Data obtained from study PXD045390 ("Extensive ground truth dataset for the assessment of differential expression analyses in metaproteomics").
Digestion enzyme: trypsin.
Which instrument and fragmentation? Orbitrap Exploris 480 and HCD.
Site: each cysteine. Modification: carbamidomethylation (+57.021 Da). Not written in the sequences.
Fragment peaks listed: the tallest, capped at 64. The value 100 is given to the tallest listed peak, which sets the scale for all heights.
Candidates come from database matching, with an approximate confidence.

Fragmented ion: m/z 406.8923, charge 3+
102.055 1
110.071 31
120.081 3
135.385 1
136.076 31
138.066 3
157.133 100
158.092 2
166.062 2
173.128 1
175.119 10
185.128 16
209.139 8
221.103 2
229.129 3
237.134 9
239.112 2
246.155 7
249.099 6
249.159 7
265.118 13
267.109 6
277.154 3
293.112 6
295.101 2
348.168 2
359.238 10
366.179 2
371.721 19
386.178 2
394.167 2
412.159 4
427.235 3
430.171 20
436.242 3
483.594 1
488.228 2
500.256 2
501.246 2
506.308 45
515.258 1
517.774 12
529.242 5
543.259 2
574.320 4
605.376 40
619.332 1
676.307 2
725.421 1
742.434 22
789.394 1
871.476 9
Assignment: ALYEHVFLAR (high, 99%)
Modified residues: none; Mass error: -0.5 ppm; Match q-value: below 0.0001; Observed mass: 1217.655 Da
Interpreted peaks:
102.055 1 immonium E
110.071 31 immonium H
120.081 3 immonium F
135.385 1 ?
136.076 31 immonium Y
138.066 3 ?
157.133 100 a2
158.092 2 y1-NH3
166.062 2 ?
173.128 1 ?
175.119 10 y1
185.128 16 b2
209.139 8 internal HV-CO
221.103 2 ?
229.129 3 y2-NH3
237.134 9 internal HV
239.112 2 internal EH-CO
246.155 7 y2
249.099 6 internal EH-H2O
249.159 7 internal LY-CO
265.118 13 internal YE-CO
267.109 6 internal EH
277.154 3 internal LY
293.112 6 internal YE
295.101 2 ?
348.168 2 internal EHV-H2O
359.238 10 y3
366.179 2 internal EHV
371.721 19 y6++
386.178 2 ?
394.167 2 ?
412.159 4 internal YEH-H2O
427.235 3 y7-H2O++
430.171 20 internal YEH
436.242 3 y7++
483.594 1 ?
488.228 2 ?
500.256 2 ?
501.246 2 ?
506.308 45 y4
515.258 1 ?
517.774 12 y8++
529.242 5 internal YEHV
543.259 2 internal LYEH
574.320 4 y9++
605.376 40 y5
619.332 1 ?
676.307 2 ?
725.421 1 ?
742.434 22 y6
789.394 1 ?
871.476 9 y7